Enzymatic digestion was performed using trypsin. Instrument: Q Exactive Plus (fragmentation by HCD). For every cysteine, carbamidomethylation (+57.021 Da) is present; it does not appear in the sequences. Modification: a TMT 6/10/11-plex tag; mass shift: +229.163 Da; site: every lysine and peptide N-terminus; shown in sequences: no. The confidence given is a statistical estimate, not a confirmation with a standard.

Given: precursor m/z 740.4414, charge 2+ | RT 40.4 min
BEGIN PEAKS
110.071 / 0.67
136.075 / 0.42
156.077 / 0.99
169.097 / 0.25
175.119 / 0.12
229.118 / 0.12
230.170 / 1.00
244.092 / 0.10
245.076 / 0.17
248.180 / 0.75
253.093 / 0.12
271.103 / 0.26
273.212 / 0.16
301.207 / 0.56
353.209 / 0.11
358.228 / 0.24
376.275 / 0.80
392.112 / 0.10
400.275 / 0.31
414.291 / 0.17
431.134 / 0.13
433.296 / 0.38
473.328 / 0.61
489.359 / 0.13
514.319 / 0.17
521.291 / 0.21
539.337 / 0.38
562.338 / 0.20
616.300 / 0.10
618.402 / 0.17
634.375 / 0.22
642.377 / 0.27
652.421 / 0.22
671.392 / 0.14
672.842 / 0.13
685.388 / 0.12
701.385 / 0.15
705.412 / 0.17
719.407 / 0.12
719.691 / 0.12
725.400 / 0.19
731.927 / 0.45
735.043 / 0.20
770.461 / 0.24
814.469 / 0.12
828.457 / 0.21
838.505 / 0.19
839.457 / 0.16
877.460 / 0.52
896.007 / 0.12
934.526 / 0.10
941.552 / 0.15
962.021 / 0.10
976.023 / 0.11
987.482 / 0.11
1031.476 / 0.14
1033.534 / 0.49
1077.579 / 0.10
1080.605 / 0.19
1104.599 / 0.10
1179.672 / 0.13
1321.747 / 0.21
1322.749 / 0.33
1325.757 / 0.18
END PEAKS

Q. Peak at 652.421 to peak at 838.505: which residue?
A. Between the peaks lies a gap of 186.084, matching tryptophan (W), for which the residue mass is 186.079.

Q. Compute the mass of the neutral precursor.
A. 1478.868 Da; that is (m/z − 1.00728) times 2.

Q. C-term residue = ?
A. The residue is lysine (K).

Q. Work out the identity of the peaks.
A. 136.075 is immonium Y | 230.170 is whole tag | 273.212 is a1 | 301.207 is b1 | 376.275 is y1 | 400.275 is b2 | 514.319 is b3 | 539.337 is y2 | 642.377 is b4 | 652.421 is y3 | 731.927 is precursor-NH3 2+ | 828.457 is b5 | 838.505 is y4 | 941.552 is b6 | 1080.605 is y6 | 1104.599 is b7 | 1179.672 is y7

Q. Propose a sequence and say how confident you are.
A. AVNQWLYK
Probability correct: 0.99
Alternative assignments: n/a

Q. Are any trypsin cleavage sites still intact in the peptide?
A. Zero.

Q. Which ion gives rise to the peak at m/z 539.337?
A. Identity of m/z 539.337: y2 - the last 2 residues (YK), charge 1+.

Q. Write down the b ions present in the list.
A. b1, b2, b3, b4, b5, b6 and b7.

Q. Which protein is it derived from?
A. Amino acid ABC transporter permease (DQK91_12580, A0A6P1ZF01), residues 89 to 96.